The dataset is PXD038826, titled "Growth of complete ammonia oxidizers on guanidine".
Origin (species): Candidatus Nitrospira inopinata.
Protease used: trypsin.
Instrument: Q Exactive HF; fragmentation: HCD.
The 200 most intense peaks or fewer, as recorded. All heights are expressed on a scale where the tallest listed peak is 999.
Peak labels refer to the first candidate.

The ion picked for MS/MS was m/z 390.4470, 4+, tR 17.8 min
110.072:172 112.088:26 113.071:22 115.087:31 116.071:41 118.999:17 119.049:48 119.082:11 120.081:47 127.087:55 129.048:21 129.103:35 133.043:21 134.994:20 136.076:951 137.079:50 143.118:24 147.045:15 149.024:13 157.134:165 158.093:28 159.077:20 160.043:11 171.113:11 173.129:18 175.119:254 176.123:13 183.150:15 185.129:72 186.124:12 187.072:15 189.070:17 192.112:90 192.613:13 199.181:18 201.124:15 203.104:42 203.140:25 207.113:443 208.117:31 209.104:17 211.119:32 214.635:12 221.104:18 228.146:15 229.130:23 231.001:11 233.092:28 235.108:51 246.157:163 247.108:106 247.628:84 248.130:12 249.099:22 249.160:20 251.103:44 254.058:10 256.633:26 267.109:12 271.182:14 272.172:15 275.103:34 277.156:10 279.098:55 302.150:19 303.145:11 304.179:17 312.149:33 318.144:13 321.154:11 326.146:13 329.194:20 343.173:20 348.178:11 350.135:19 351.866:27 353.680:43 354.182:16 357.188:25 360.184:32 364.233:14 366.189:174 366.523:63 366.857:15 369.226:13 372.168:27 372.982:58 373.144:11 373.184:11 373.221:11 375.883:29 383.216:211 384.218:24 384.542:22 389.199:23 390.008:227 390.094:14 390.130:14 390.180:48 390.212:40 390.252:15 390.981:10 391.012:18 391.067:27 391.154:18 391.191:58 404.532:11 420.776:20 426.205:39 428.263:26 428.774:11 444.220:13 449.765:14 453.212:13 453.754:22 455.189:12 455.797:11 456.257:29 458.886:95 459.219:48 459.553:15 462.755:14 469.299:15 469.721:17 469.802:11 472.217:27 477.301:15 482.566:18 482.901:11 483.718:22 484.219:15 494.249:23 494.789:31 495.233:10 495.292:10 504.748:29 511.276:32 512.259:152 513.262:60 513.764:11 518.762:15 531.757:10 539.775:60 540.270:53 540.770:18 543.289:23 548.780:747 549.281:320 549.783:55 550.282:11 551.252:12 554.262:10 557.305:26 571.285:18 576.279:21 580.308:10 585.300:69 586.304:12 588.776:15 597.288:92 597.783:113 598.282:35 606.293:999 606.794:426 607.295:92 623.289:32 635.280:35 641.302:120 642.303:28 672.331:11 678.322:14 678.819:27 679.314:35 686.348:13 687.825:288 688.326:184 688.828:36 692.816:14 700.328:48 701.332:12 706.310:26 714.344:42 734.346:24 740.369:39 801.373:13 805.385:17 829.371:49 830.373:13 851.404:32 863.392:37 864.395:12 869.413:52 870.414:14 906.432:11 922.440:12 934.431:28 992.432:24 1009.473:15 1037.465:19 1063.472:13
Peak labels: 175.119 = y(1), 246.157 = y(2), 383.216 = y(3), 192.112 = y(3)++, 512.259 = y(4), 256.633 = y(4)++, 641.302 = y(5), 321.154 = y(5)++, 740.369 = y(6), 869.413 = y(7), 548.780 = y(9)++, 366.189 = y(9)+++, 606.293 = y(10)++, 404.532 = y(10)+++, 687.825 = y(11)++, 458.886 = y(11)+++, 482.566 = y(12)+++, 185.129 = b(2), 588.776 = b(10)++, 158.093 = y(1)-NH3, 228.146 = y(2)-H2O, 229.130 = y(2)-NH3, 494.249 = y(4)-H2O, 495.233 = y(4)-NH3, 247.628 = y(4)-H2O++, 623.289 = y(5)-H2O, 312.149 = y(5)-H2O++, 851.404 = y(7)-H2O, 426.205 = y(7)-H2O++, 504.748 = y(8)-NH3++, 539.775 = y(9)-H2O++, 540.270 = y(9)-NH3++, 597.288 = y(10)-H2O++, 597.783 = y(10)-NH3++, 678.819 = y(11)-H2O++, 679.314 = y(11)-NH3++, 714.344 = y(12)-H2O++, 157.134 = a(2), 159.077 = int. DA-CO, 187.072 = int. DA, 207.113 = int. AY-CO, 209.104 = int. HA, 235.108 = int. AY, 249.099 = int. EH-H2O, 251.103 = int. YD-CO, 267.109 = int. EH, 279.098 = int. YD, 343.173 = int. DAR, 350.135 = int. AYD, 357.188 = int. ARE, 456.257 = int. AREV, 472.217 = int. DARE, 110.072 = H immonium, 112.088 = R-NH3 immonium, 136.076 = Y immonium, 137.079 = Y immonium M+1, 176.123 = y(1) M+1, 192.613 = y(3)++ M+1, 208.117 = int. AY-CO M+1, 248.130 = y(4)-H2O++ M+1, 366.523 = y(9)+++ M+1, 366.857 = y(9)+++ M+2, 384.218 = y(3) M+1, 459.219 = y(11)+++ M+1, 459.553 = y(11)+++ M+2, 482.901 = y(12)+++ M+1, 513.262 = y(4) M+1, 540.770 = y(9)-NH3++ M+1, 549.281 = y(9)++ M+1, 549.783 = y(9)++ M+2, 550.282 = y(9)++ M+3, 598.282 = y(10)-NH3++ M+1, 606.794 = y(10)++ M+1, 607.295 = y(10)++ M+2, 642.303 = y(5) M+1, 688.326 = y(11)++ M+1, 688.828 = y(11)++ M+2, 870.414 = y(7) M+1
Proposed sequence: IAYDAREVEEHAR
Assignment confidence: firm, 99%
Chemical formula: C66H103N21O23
Calculated monoisotopic mass: 1557.7536 Da
Precursor mass error: +3.4 ppm
Share of listed intensity explained: 74%
Bonds covered: 11 of 12
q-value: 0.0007
Protein: DNA-directed RNA polymerase subunit beta' (rpoC, A0A0S4KU45)
Residues: 536-548
Organism: Candidatus Nitrospira
Stretches of unproven order: A5-R6